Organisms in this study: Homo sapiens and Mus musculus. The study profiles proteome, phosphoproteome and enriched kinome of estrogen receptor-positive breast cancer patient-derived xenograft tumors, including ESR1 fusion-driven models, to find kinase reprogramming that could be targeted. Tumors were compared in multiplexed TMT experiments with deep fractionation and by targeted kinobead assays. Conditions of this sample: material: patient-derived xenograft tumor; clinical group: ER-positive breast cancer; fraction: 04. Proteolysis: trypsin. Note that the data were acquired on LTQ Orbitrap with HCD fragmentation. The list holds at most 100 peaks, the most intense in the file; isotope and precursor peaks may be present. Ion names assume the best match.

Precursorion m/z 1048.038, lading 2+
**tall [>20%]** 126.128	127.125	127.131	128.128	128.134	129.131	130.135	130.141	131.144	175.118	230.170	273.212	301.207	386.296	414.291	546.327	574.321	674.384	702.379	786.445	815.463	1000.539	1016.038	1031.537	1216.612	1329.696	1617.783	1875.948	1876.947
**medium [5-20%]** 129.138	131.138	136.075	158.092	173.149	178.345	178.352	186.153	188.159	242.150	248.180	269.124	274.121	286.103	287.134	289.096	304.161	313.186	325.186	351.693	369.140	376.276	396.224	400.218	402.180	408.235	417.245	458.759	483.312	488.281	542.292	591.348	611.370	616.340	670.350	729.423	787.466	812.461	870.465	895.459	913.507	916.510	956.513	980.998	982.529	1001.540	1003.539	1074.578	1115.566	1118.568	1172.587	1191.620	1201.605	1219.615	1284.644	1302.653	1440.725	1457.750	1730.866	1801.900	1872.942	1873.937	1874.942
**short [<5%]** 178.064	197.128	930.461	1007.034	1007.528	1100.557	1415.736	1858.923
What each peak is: 1000.539 y9-CH4SO | 230.170 whole tag | 301.207 b1 | 128.128 reporter | 702.379 b4 | 1016.038 parent-CH4SO++ | 127.131 reporter | 175.118 y1 | 128.134 reporter | 1031.537 b7 | 414.291 b2 | 574.321 b3 | 815.463 b5 | 126.128 reporter | 130.135 reporter | 131.144 reporter | 273.212 a1 | 1216.612 y11-CH4SO | 674.384 a4 | 127.125 reporter | 129.131 reporter | 130.141 reporter | 1617.783 y14-CH4SO | 1329.696 y12-CH4SO | 546.327 a3 | 386.296 a2 | 1730.866 y15-CH4SO | 129.138 reporter | 1115.566 y10-CH4SO | 916.510 b6 | 787.466 a5 | 1118.568 b8 | 729.423 y6 | 488.281 y4 | 131.138 reporter | 1201.605 b9-H2O | 1302.653 b10-CH4SO | 812.461 y7-CH4SO | 1219.615 b9 | 402.180 int. LC(+57.02)Q | 1457.750 y13-CH4SO | 913.507 y8-CH4SO | 287.134 y2-NH3 | 417.245 y3 | 304.161 y2 | 313.186 int. LQA | 616.340 y5 | 1003.539 a7 | 158.092 y1-NH3 | 1191.620 a9 | 400.218 y3-NH3 | 1001.540 y9-CH4SO M+1 | 1100.557 b8-H2O | 1415.736 b11-CH4SO
Suggested sequence: (+229.16)-ALC(+57.02)QITDSTM(+15.99)LQAIER
Est. probability: 99%
Modifications: a TMT 6/10/11-plex tag on the N-terminus, carbamidomethylation on C3 and oxidation on M10 | Formula: C84[13C]4H152N23[15N]O30S2 | Theoretical neutral mass: 2094.0652 Da | Share of listed intensity explained: 77% | Measured neutral mass: 2094.061 Da | Residues the ladder does not order: none